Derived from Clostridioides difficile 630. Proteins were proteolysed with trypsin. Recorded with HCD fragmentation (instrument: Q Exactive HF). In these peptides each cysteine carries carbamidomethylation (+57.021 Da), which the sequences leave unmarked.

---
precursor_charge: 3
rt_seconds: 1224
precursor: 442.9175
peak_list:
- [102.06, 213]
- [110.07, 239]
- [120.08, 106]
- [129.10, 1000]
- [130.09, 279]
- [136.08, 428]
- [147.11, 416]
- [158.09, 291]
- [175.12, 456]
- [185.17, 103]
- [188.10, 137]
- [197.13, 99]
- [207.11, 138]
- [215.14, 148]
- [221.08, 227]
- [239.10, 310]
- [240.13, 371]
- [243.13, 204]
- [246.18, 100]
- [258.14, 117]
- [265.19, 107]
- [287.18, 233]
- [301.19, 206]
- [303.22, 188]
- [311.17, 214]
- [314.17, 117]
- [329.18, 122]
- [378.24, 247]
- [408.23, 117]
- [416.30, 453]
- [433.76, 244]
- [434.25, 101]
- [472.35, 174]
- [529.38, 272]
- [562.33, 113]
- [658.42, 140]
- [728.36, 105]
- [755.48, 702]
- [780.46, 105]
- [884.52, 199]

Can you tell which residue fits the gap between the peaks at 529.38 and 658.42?
The two peaks differ by 129.04; this matches glutamate (E), residue mass 129.04.

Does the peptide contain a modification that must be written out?
No, none to report.

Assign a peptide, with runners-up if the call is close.
- NAEKEPEIIKR (confidence 99%)

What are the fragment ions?
y1 at 175.12; y2 at 303.22; y3 at 416.30; y4 at 529.38; y4++ at 265.19; y5 at 658.42; y6 at 755.48; y6++ at 378.24; y7 at 884.52; y7-H2O++ at 433.76; y7-NH3++ at 434.25; y9-H2O++ at 562.33; a2 at 158.09; int(AEK-H2O) at 311.17; int(AEK) at 329.18; imm. E at 102.06

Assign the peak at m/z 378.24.
The peak at m/z 378.24 belongs to y6++, i.e. the last 6 residues (PEIIKR), charge 2+.